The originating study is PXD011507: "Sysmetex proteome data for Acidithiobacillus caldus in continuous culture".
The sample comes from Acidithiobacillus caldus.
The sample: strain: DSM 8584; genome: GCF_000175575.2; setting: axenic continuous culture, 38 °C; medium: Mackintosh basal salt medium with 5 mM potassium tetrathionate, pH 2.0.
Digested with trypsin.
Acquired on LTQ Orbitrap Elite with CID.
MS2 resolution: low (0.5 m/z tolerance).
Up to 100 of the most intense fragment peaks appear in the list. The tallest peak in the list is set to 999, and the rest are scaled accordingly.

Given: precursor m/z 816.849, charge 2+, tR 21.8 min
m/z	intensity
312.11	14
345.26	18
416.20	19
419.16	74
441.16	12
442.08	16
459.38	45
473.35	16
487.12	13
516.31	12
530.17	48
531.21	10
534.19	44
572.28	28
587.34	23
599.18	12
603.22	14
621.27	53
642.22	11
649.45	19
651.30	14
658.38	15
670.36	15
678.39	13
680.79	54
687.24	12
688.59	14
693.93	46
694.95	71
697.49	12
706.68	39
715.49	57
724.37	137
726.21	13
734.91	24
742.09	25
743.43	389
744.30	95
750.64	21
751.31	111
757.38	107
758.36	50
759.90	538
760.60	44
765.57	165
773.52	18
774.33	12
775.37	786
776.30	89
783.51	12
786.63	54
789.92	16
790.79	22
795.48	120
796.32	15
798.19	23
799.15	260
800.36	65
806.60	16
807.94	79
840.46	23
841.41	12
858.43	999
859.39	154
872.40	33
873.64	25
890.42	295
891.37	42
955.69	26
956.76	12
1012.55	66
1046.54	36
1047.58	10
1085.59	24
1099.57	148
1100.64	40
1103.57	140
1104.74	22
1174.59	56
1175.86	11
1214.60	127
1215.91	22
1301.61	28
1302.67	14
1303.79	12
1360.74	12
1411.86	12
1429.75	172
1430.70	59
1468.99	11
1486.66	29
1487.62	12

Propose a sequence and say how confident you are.
[Carbamyl]-AASGEAGRDPGSDSQGQ - probable

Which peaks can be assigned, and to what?
ion	m/z
b9	858.43
y8	775.37
y16++	759.90
b8	743.43
y9	890.42
b15	1429.75
b9 13C	859.39
b12	1099.57
y11	1103.57
y15++	724.37
b13	1214.60
y8-H2O	757.38
b8 13C	744.30
y8 13C	776.30
p-H2O++	807.94
y4	419.16
b11	1012.55
y12	1174.59
y14++	680.79
y6	621.27
b6	530.17
b5	459.38
y5	534.19
y9 13C	891.37
b12 13C	1100.64
y10	1046.54
y9-H2O	872.40
b16	1486.66
b14	1301.61
y11-H2O	1085.59
b7	587.34
b9-H2O	840.46
y11 13C	1104.74
b14 13C	1302.67
y7	678.39
b16 13C	1487.62
y10 13C	1047.58
b6 13C	531.21

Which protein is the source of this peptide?
Protein GrpE (grpE, A0A1E7YX74), residues 176 to 192.

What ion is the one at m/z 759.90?
m/z 759.90 represents y16++, namely the last 16 residues (ASGEAGRDPGSDSQGQ), charge 2+.